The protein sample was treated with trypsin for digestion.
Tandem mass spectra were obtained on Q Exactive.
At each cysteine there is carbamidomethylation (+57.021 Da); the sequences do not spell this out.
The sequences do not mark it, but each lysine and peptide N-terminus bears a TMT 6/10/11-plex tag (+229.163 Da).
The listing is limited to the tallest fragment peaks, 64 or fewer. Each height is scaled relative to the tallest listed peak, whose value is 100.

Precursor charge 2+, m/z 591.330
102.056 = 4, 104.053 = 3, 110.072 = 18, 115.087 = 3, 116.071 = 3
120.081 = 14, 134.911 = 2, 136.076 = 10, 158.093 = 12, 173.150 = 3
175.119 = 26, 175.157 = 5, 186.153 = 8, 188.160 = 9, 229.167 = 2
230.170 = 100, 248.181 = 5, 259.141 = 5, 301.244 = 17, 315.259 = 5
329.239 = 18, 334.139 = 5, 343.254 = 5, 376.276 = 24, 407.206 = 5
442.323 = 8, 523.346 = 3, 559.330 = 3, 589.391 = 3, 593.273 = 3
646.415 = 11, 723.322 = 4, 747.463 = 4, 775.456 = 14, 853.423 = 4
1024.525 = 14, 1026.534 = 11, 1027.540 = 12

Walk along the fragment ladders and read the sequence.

The precursor appears at m/z 591.330 with charge 2+; its neutral mass is 1180.645 Da.

With water plus a proton (19.018) as the starting point, the y ladder from the C-terminus reads:
y1 175.119: +156.101 = R
y3 407.206: +232.087 = maybe M + T; order not shown
y ion 593.273: +186.067 = maybe W, or A + D, or E + G; order not shown
y ion 853.423: +260.150 = maybe F + L/I; order not shown
Last y -> MH+ (whole peptide): 328.23 = V with the terminal +229.16

The b-ion series, read from the N-terminus, with a start of 1.007 (one proton):
b1 329.239: +328.232 = V with the terminal +229.16
b2 442.323: +113.084 = L/I
b3 589.391: +147.068 = F
b4 646.415: +57.024 = G
b5 775.456: +129.041 = E
Difference between MH+ less water and the last b ion: 388.19 = a stretch that the mass alone does not identify

Together the steps give VLFGE<232.087>R, with each open stretch written as its mass. L stands for leucine or isoleucine, which have the same mass.

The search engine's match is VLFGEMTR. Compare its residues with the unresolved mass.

MT accounts for the 232.087 gap (calc. 232.088).
Its calculated mass is 1180.648 Da, and the precursor gives 1180.645.

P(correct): 0.99
Fragment matches: [(175.119, "y1"), (407.206, "y3"), (593.273, "y5"), (853.423, "y7"), (329.239, "b1"), (442.323, "b2"), (589.391, "b3"), (646.415, "b4"), (775.456, "b5"), (158.093, "y1-NH3"), (259.141, "y2-NH3"), (301.244, "a1"), (747.463, "a5"), (334.139, "FGE internal"), (102.056, "imm E"), (104.053, "imm M"), (120.081, "imm F"), (230.170, "intact tag")]